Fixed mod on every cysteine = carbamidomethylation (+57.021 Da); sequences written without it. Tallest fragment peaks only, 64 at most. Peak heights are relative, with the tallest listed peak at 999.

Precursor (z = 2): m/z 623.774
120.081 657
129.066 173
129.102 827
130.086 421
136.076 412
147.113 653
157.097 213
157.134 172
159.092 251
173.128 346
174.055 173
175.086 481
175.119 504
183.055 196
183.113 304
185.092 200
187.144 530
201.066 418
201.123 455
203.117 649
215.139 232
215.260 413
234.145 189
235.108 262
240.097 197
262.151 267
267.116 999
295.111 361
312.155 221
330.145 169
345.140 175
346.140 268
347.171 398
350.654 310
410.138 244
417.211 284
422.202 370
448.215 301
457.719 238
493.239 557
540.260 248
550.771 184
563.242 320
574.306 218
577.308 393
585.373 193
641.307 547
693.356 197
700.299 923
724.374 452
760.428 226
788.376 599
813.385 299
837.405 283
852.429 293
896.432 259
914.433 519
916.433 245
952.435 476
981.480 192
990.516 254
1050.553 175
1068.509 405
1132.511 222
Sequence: M[Oxidation]FDGSSIAGW[Dioxidation]K (90%)
PTMs: oxidation on M1 and dioxidation on W10 | Calculated monoisotopic mass: 1245.5336 Da | Share of listed intensity explained: 31% | Backbone bonds with an ion: 6 of 10 | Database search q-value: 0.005 | Observed mass: 1245.533 Da | Stretches of unproven order: M1-F2, G4-S5, S6-I7, G9-W10
Matched peaks:
m/z 147.113: y1 +K
m/z 422.202: y3 +GW[Dioxidation]
m/z 493.239: y4 +A
m/z 693.356: y6 +SI
m/z 837.405: y8 +GS
m/z 952.435: y9 +D
m/z 295.111: b2 +M[Oxidation]F
m/z 410.138: b3 +D
m/z 129.102: y1-H2O
m/z 130.086: y1-NH3
m/z 347.171: y2-H2O
m/z 346.140: b3-CH4SO
m/z 267.116: a2
m/z 120.081: immonium F
m/z 159.092: immonium W

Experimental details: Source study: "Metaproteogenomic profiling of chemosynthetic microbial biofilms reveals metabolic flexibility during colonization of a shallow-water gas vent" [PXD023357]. Digestion protease: trypsin.